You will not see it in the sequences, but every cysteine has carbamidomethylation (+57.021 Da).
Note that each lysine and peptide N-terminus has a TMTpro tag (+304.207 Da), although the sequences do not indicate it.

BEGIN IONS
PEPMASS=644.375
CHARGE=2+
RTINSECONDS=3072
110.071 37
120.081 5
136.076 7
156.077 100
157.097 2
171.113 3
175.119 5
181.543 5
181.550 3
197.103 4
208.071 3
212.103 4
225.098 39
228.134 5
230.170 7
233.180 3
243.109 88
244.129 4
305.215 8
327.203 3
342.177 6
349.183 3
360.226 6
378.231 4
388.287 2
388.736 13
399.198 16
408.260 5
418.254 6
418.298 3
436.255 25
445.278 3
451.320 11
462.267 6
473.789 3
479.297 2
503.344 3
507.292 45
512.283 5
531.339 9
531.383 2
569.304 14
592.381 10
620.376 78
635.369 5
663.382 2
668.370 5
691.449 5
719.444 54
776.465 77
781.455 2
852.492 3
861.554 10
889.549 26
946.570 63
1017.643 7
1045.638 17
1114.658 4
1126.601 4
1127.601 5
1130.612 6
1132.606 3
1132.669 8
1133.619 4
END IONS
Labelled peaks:
156.077,y_1 +H
243.109,y_2 +S
342.177,y_3 +V
399.198,y_4 +G
512.283,y_5 +L
569.304,y_6 +G
668.370,y_7 +V
781.455,y_8 +L
852.492,y_9 +A
436.255,b_1 +M
507.292,b_2 +A
620.376,b_3 +L
719.444,b_4 +V
776.465,b_5 +G
889.549,b_6 +L
946.570,b_7 +G
1045.638,b_8 +V
1132.669,b_9 +S
225.098,y_2-H2O
1114.658,b_9-H2O
408.260,a_1
479.297,a_2
592.381,a_3
691.449,a_4
861.554,a_6
1017.643,a_8
635.369,prec-H2O++
157.097,VG internal
171.113,GL internal
228.134,GLG internal
244.129,GVS internal
327.203,VGLG internal
110.071,Imm-H
305.215,intact tag
ID: MALVGLGVSH (99%)
Modified residues: only the fixed ones | Calculated monoisotopic mass: 1286.7341 Da | Matched intensity: 84% | Bond coverage: 9 of 9 | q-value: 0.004 | Species: Mus musculus | Peptide ends: one end was not made by the enzyme

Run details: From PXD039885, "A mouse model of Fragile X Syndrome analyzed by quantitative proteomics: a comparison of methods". In terms of species, the sample is from Mus musculus. Conditions of this sample: material: cerebellum; tmt mix: wild type and Fmr1 knockout. The sample was digested using trypsin. Setup: Orbitrap Eclipse, HCD.